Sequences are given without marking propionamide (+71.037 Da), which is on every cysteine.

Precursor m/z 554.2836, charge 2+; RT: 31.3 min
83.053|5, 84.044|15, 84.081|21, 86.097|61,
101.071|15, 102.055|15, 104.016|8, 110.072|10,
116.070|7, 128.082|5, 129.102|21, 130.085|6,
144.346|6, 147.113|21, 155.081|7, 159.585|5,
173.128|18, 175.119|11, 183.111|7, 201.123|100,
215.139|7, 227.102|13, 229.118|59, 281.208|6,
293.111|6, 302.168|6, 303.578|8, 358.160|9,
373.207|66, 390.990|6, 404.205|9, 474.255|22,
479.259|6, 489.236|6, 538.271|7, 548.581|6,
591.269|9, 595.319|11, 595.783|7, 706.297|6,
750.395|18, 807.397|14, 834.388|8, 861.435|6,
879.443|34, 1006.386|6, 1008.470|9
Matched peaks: {"147.11": "y1 +K", "373.21": "y3 +PE", "474.26": "y4 +T", "750.40": "y6 +YI", "879.44": "y7 +E", "229.12": "b2 +VE", "358.16": "b3 +E", "129.10": "y1-H2O", "130.09": "y1-NH3", "861.44": "y7-H2O", "201.12": "a2", "215.14": "internal IT", "227.10": "internal PE", "293.11": "internal EY", "84.04": "E-H2O immonium", "84.08": "K-NH3 immonium", "86.10": "L/I immonium", "102.06": "E immonium"}
Possible peptides: {"VEEYITPEK": "99%"}
Modified residues: none
Elemental formula: C50H78N10O18
Theoretical neutral mass: 1106.5496 Da
Precursor mass error: +2.8 ppm
From protein: Lipoyl synthase, mitochondrial (LIAS, Q5BIP7)
Protein's organism: Bos taurus
Neutral mass: 1106.553 Da
Residues the ladder does not order: V1-E2, Y4-I5, P7-E8

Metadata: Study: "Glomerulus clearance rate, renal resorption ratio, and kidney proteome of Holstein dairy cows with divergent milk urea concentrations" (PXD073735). The origin of the sample is Bos taurus. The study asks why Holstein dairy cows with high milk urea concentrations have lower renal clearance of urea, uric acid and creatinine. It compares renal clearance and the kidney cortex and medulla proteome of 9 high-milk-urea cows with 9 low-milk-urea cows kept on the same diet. Sample conditions: strain: German Holstein; material: kidney cortex and medulla; medium: total mixed ration, 15% crude protein. Proteins were subjected to digestion with trypsin. Measurements were performed with Q Exactive HF as the instrument.